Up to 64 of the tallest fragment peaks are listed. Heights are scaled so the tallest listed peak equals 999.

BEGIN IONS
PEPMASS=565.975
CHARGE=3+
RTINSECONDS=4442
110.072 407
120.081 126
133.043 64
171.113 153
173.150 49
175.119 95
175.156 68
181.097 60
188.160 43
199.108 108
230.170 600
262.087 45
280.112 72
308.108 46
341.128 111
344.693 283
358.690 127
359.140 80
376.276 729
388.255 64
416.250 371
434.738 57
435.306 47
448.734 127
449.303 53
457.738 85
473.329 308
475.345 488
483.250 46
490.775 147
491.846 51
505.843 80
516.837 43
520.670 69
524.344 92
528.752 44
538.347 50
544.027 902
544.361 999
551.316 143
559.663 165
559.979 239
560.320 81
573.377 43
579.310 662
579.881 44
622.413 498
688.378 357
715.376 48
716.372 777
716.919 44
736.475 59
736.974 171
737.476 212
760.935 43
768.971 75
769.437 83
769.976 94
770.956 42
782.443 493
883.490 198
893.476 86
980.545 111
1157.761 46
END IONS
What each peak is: 110.072 is H immonium, 120.081 is F immonium, 133.043 is C(cam) immonium, 171.113 is int PT-CO, 181.097 is int PT-H2O, 199.108 is int PT, 230.170 is intact tag, 262.087 is int TC(cam), 280.112 is int C(cam)F-CO, 308.108 is int C(cam)F, 341.128 is int PTC(cam)-H2O, 358.690 is b3++, 359.140 is int PTC(cam), 376.276 is y1, 388.255 is a1, 416.250 is b1, 448.734 is b5-H2O++, 457.738 is b5++, 475.345 is y2, 490.775 is y6++, 528.752 is b6-H2O++, 551.316 is a2, 579.310 is b2, 622.413 is y3, 688.378 is a3, 716.372 is b3, 782.443 is y4, 883.490 is y5, 980.545 is y6
Sequences that fit:
1. (tmt)-WYHPTC(cam)FVK(tmt): 99%
Explained intensity: 60%
Bonds covered: 8 of 8
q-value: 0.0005
From protein: Poly [ADP-ribose] polymerase 1 (Parp1, P11103)
Precursor neutral mass: 1694.903 Da

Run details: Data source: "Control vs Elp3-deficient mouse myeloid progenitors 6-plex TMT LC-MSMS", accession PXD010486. Species sampled: Mus musculus. Sample details: material: bone marrow myeloid progenitor cells (Lineage- Sca1- Kit+); genotypes mixed: control (Elp3 floxed) and Elp3-deficient (Elp3 floxed vav-iCre), 3 each. Digestion was done with trypsin. Instrument | Q Exactive.